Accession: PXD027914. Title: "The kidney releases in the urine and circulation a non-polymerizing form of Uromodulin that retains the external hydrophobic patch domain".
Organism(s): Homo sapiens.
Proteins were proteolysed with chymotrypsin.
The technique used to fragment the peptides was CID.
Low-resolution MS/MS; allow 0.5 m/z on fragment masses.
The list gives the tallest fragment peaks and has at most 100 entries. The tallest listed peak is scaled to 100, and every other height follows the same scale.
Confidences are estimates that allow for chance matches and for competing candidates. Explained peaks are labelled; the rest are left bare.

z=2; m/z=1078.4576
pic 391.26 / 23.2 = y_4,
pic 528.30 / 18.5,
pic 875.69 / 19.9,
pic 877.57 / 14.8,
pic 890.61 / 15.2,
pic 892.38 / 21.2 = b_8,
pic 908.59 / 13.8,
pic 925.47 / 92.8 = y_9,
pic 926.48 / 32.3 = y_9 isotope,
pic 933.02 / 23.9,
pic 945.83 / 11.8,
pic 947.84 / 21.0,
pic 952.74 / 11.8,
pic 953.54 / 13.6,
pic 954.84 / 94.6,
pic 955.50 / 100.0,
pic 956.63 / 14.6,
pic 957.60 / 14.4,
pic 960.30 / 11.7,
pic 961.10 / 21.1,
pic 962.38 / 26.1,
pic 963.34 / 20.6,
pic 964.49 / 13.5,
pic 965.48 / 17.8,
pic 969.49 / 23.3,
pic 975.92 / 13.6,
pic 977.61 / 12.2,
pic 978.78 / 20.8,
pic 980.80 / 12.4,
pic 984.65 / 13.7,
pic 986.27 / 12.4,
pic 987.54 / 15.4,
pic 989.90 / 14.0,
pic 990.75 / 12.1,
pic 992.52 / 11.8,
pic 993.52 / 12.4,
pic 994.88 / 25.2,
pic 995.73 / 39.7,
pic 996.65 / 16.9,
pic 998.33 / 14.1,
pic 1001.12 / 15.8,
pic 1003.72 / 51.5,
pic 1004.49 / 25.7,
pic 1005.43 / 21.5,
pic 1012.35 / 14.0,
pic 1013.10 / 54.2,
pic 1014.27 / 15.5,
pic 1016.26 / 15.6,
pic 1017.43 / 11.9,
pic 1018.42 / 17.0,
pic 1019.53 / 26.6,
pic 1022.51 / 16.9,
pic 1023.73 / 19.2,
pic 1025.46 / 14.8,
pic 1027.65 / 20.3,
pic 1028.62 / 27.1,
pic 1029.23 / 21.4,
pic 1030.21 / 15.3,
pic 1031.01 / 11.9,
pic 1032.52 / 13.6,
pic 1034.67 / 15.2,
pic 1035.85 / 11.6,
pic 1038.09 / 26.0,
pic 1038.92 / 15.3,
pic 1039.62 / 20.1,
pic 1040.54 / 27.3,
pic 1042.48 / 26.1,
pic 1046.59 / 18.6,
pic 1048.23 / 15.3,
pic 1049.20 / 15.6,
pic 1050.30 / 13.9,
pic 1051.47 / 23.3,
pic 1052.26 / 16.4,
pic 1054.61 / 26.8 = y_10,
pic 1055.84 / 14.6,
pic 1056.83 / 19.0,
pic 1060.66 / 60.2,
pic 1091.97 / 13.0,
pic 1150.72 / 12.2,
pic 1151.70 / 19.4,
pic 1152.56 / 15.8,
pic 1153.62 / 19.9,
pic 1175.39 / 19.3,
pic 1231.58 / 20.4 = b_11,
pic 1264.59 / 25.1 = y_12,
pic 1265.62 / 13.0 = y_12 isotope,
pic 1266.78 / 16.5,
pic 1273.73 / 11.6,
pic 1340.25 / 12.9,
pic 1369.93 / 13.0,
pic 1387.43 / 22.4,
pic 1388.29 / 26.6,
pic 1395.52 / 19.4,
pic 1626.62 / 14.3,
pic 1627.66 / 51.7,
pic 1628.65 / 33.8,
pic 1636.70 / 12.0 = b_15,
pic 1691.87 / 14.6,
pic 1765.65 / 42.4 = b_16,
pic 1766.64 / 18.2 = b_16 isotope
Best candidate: NC[Carbamidomethyl]IEM[Oxidation]GGNPLENSGFEPGAF (confidence 85%)
Mods: carbamidomethylation on C2 and oxidation on M5
Monoisotopic mass: 2154.8987 Da
Precursor error: +0.9 ppm
Share of listed intensity explained: 15%
Protein match: Biglycan (BGN, P21810)
Location: 186-205
Taxon: Homo sapiens
Measured neutral mass: 2154.901 Da
Specificity: one end was not made by the enzyme